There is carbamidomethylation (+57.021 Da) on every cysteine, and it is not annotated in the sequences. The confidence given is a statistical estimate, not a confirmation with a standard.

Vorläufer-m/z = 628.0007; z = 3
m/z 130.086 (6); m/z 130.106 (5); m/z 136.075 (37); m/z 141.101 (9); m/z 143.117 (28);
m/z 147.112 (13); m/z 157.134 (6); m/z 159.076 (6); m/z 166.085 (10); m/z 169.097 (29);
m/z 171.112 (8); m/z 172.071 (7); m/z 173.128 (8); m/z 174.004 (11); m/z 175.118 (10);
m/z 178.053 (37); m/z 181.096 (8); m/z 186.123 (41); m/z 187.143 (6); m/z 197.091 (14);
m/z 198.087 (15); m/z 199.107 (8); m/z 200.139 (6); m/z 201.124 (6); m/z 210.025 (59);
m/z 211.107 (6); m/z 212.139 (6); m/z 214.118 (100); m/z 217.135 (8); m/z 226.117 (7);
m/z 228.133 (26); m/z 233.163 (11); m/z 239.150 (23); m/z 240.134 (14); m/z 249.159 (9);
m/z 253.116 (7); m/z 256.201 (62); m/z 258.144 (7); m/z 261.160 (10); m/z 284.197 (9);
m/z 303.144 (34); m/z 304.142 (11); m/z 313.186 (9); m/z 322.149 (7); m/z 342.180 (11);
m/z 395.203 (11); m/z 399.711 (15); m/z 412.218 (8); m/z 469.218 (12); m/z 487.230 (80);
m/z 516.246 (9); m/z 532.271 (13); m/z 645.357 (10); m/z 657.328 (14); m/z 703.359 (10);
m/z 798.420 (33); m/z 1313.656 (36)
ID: VNVQKPPFSSPTLPSHF
Estimated confidence: good, 90%
Could also be: none
Chemical formula: C88H132N22O24 | Theoretical neutral mass: 1880.9785 Da | Share of listed intensity explained: 48% | Cleavages seen: 7 of 16 | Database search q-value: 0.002 | Taxon: Homo sapiens | Peptide ends: one end was not made by the enzyme | Order taken from the database: V1-N2, Q4-K5, P6-S10, P11-L13, P14-S15
Peak annotations: y(1) at 166.085, y(2) at 303.144, y(4) at 487.230, y(7) at 798.420, y(7)++ at 399.711, y(12) at 1313.656, y(12)++ at 657.328, b(2) at 214.118, b(3) at 313.186, y(4)-H2O at 469.218, y(6)-H2O++ at 342.180, b(2)-NH3 at 197.091, a(2) at 186.123, internal PT-CO at 171.112, internal PT-H2O at 181.096, internal PT at 199.107, internal VQ-CO at 200.139, internal VQ at 228.133, internal PSH-H2O at 304.142, internal PSH at 322.149, internal PPFSS at 516.246

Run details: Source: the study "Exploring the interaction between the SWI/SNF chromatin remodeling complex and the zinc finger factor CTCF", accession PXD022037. The sample comes from Homo sapiens. Sample conditions: strain: WiT49; material: cell lysate immunoprecipitate; genotype: CTCF overexpression; treatment: anti-CTCF immunoprecipitation; lysate pretreatment: none. enzyme=trypsin. Acquisition: HCD on Q Exactive HF.